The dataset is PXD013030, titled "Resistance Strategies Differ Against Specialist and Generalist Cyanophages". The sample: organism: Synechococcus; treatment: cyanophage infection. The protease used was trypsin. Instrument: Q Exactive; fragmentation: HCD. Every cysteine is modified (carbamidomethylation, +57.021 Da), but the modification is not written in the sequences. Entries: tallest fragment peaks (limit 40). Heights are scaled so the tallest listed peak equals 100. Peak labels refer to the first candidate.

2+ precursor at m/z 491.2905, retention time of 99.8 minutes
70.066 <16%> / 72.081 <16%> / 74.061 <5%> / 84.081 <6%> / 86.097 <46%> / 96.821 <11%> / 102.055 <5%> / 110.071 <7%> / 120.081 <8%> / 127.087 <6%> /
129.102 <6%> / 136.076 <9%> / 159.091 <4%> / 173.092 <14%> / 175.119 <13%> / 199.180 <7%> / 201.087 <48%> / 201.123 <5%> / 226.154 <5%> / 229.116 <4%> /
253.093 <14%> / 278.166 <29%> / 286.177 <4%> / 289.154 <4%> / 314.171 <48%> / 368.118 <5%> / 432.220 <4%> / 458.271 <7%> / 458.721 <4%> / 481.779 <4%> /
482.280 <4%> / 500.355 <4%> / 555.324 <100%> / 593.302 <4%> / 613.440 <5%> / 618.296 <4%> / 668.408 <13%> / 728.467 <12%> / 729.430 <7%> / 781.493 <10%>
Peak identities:
- y1 +R, 175.119
- y4 +PVS, 458.271
- y5 +P, 555.324
- y5++, 278.166
- y6 +L, 668.408
- y7 +L, 781.493
- b2 +AE, 201.087
- b3 +L, 314.171
- a2, 173.092
- a3, 286.177
- p-H2O++, 482.280
- P immonium, 70.066
- V immonium, 72.081
- L/I immonium, 86.097
- E immonium, 102.055
Proposed sequence: AELLPPVSR (prob. 99%)
Modified residues: none
Bond coverage: 5 of 8